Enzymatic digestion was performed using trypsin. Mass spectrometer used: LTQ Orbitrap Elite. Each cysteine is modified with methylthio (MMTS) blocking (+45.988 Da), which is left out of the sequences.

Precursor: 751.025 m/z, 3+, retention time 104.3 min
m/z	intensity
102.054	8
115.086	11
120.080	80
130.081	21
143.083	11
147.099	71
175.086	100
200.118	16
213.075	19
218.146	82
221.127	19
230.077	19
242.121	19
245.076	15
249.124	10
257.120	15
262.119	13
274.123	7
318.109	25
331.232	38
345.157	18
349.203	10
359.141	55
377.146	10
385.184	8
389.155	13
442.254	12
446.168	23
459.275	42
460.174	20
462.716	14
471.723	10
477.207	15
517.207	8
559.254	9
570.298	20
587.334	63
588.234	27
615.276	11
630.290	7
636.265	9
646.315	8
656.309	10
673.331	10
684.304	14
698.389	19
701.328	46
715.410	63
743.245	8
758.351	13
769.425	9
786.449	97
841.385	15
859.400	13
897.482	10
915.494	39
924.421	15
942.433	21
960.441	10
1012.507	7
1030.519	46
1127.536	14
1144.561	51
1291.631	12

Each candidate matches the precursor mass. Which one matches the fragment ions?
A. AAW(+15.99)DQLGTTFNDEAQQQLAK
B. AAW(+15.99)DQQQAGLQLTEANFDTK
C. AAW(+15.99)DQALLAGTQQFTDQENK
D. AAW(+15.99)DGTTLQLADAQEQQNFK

AAW(+15.99)DQLGTTFNDEAQQQLAK (A). How many b and y ions does each candidate match? 17 for A, 4 for B, 4 for C and 8 for D.

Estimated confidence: very likely, 90%
Fragment annotation: 786.449 y7 | 218.146 y2 | 120.080 F immonium | 715.410 y6 | 1144.561 y10 | 701.328 b6 | 1030.519 y9 | 915.494 y8 | 331.232 y3 | 588.234 b5 | 318.109 int. W(+15.99)D | 446.168 int. W(+15.99)DQ | 942.433 b9-H2O | 460.174 b4 | 230.077 int. ND | 698.389 y6-NH3 | 221.127 int. TF-CO | 345.157 b3 | 841.385 b8-H2O | 245.076 int. DE | 1127.536 y10-NH3 | 684.304 b6-NH3 | 262.119 int. FN | 758.351 b7 | 859.400 b8 | 1291.631 y11 | 143.083 b2 | 115.086 a2 | 673.331 a6 | 377.146 int. FND | 960.441 b9 | 249.124 int. TF | 897.482 y8-H2O | 769.425 y7-NH3 | 559.254 int. W(+15.99)DQL | 102.054 E immonium | 517.207 int. AW(+15.99)DQ | 646.315 y11++ | 385.184 int. QQQ | 1012.507 y9-H2O